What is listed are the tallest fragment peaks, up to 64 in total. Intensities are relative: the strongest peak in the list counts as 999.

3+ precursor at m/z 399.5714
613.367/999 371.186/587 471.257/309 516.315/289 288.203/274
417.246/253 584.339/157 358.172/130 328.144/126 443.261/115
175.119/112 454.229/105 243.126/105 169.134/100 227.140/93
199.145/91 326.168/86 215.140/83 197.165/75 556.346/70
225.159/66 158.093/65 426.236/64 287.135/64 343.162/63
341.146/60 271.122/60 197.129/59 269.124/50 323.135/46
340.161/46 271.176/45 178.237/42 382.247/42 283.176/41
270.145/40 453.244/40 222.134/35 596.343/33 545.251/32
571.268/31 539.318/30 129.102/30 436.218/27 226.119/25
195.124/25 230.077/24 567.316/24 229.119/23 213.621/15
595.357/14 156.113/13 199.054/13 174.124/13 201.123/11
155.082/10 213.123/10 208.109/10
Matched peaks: 175.119 y1, 288.203 y2, 417.246 y3, 516.315 y4, 613.367 y5, 358.172 b3, 471.257 b4, 584.339 b5, 158.093 y1-NH3, 271.176 y2-NH3, 595.357 y5-H2O, 596.343 y5-NH3, 226.119 b2-NH3, 340.161 b3-H2O, 341.146 b3-NH3, 453.244 b4-H2O, 454.229 b4-NH3, 567.316 b5-NH3, 443.261 a4, 556.346 a5, 169.134 internal-PV-CO, 197.129 internal-PV, 201.123 internal-DI-CO, 229.119 internal-DI, 230.077 internal-ND, 326.168 internal-PVE, 343.162 internal-NDI
Candidate: KNDILPVEIR, 0.99
PTMs: none
Precursor error: -0.1 ppm
Matched intensity: 64%
Bond coverage: 7 of 9
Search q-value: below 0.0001
Measured neutral mass: 1195.692 Da
Stretches of unproven order: K1-D3

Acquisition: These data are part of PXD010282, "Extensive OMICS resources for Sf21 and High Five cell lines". The study covers Spodoptera frugiperda and Trichoplusia ni. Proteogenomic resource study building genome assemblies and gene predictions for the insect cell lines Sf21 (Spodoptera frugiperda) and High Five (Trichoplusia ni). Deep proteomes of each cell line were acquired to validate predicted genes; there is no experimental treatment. Recorded for this sample: strain: High Five; material: cells; extract: tryptic peptides, high pH reversed-phase prefractionated; method: MaxQuant Andromeda peak list, HCD FTMS. Peptides were generated by digestion with trypsin. Fragments with a clear isotope pattern were recalculated as singly charged ions.